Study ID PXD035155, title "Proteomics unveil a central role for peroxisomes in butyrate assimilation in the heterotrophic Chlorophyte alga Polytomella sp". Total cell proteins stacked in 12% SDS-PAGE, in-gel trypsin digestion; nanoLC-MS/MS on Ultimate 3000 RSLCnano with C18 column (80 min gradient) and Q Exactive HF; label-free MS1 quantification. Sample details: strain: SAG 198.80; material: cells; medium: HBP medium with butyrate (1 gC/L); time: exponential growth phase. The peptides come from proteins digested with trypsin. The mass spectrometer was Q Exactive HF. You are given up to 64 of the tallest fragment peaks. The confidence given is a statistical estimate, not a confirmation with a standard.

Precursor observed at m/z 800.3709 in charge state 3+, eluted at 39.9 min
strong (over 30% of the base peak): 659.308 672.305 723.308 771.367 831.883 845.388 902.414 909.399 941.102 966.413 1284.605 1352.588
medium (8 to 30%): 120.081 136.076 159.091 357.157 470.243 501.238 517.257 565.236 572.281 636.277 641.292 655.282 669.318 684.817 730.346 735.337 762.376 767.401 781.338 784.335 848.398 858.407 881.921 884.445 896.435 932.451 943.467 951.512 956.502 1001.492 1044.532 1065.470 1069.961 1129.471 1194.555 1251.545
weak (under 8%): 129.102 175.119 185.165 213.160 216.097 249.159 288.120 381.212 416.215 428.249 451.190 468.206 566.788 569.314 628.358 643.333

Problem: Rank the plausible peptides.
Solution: IVDSPC(+57.02)VLVTGEYGWSANM(+15.99)ER (prob. 0.99)

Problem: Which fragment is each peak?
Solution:
136.076: imm. Y
159.091: imm. W
175.119: y1
185.165: a2
213.160: b2
288.120: internal-TGE
357.157: internal-PC(+57.02)V
451.190: y3
470.243: internal-PC(+57.02)VL
501.238: y4-CH4SO
565.236: y4
569.314: internal-PC(+57.02)VLV
572.281: y5-CH4SO
636.277: y5
659.308: y6-CH4SO
672.305: b6
723.308: y6
771.367: b7
845.388: y7-CH4SO
884.445: b8
902.414: y8-CH4SO
909.399: y7
966.413: y8
1065.470: y9-CH4SO
1129.471: y9
1251.545: y11-CH4SO
1352.588: y12-CH4SO

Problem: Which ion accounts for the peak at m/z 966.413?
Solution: m/z 966.413 is labelled y8, which refers to the last 8 residues (GWSANMER), charge 1+.

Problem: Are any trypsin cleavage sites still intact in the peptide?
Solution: Count: 0.